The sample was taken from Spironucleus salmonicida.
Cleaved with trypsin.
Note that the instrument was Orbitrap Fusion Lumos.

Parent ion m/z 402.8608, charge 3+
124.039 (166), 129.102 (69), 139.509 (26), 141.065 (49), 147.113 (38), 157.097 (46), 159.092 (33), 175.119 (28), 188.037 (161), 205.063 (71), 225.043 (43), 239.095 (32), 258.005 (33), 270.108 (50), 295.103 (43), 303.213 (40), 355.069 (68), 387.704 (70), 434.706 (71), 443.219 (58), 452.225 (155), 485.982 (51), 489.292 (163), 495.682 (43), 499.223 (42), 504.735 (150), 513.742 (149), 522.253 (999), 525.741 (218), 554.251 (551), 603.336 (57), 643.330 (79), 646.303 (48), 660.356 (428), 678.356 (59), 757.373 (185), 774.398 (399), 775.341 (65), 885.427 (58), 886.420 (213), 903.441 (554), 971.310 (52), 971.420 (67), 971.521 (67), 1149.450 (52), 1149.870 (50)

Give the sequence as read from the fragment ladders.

Charge 3+ and m/z 402.8608 put the neutral mass of the precursor at 1205.561 Da.

y series, C-terminal residue first, counted from water plus a proton (19.018):
y1 147.113: +128.095 = K
y2 303.213: +156.100 = R
y3 489.292: +186.079 = W
y4 603.336: +114.044 = N
y5 660.356: +57.020 = G
y6 774.398: +114.042 = N
y7 903.441: +129.043 = E
Mass difference, last y ion to MH+: 303.13 = a gap, perhaps M(+15.99) + R

Sequence with mass gaps: (303.13 Da)ENGNWRK.

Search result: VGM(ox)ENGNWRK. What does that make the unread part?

303.13: VGM(ox), 303.125 by calculation
Peptide mass: 1205.561 Da (calculated).

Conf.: almost certain, 99%
Peaks accounted for: 129.102 (a2); 147.113 (y1); 157.097 (b2); 159.092 (immonium W); 205.063 (internal GM(ox)); 303.213 (y2); 387.704 (y6++); 443.219 (y7-H2O++); 452.225 (y7++); 489.292 (y3); 522.253 (y9-CH4SO++); 525.741 (y8++); 554.251 (y9++); 603.336 (y4); 643.330 (y5-NH3); 660.356 (y5); 757.373 (y6-NH3); 774.398 (y6); 885.427 (y7-H2O); 886.420 (y7-NH3); 903.441 (y7)